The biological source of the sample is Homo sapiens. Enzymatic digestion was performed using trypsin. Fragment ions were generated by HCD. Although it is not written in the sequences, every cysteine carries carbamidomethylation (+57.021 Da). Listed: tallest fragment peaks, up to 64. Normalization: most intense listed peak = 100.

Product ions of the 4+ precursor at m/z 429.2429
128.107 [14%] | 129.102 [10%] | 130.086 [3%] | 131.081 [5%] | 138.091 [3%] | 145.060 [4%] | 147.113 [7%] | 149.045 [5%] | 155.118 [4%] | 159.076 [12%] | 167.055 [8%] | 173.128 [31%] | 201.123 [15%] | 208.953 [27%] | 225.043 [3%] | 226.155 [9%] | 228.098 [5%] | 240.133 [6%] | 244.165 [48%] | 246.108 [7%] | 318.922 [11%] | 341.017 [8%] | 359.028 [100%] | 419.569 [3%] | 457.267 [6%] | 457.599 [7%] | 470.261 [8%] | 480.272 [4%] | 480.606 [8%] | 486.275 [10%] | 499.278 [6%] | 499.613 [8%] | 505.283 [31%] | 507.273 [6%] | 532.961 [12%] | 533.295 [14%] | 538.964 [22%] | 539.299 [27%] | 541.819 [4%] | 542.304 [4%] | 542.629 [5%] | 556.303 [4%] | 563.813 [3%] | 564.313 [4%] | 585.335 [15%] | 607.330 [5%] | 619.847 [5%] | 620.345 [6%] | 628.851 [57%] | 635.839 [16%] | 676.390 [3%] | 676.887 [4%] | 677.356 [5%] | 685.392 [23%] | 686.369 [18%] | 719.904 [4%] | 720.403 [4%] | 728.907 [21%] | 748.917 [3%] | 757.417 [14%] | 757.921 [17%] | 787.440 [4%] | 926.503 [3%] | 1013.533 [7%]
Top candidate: VTGSLSSAKRKEPEPK (secure)
Mods: none
Intensity explained: 59%
Bond coverage: 10 of 15
Protein's organism: Homo sapiens
Observed mass: 1712.942 Da
Residues whose order the peaks leave open: A8-E12, P13-E14
Identified fragments:
m/z 129.102: y1-H2O
m/z 130.086: y1-NH3
m/z 131.081: internal-TG-CO
m/z 145.060: internal-GS
m/z 147.113: y1
m/z 159.076: internal-TG
m/z 173.128: a2
m/z 201.123: b2
m/z 226.155: y2-H2O
m/z 228.098: internal-TGS-H2O
m/z 240.133: b3-H2O
m/z 244.165: y2
m/z 246.108: internal-TGS
m/z 419.569: y11+++
m/z 457.267: y12+++
m/z 457.599: y12+++ isotope
m/z 470.261: y4
m/z 486.275: y13+++
m/z 505.283: y14+++
m/z 538.964: y15+++
m/z 539.299: y15+++ isotope
m/z 541.819: y9++
m/z 585.335: y10++
m/z 619.847: y11-H2O++
m/z 620.345: y11-H2O++ isotope
m/z 628.851: y11++
m/z 676.390: y12-H2O++
m/z 676.887: y12-H2O++ isotope
m/z 685.392: y12++
m/z 719.904: y13-H2O++
m/z 720.403: y13-H2O++ isotope
m/z 728.907: y13++
m/z 757.417: y14++
m/z 757.921: y14++ isotope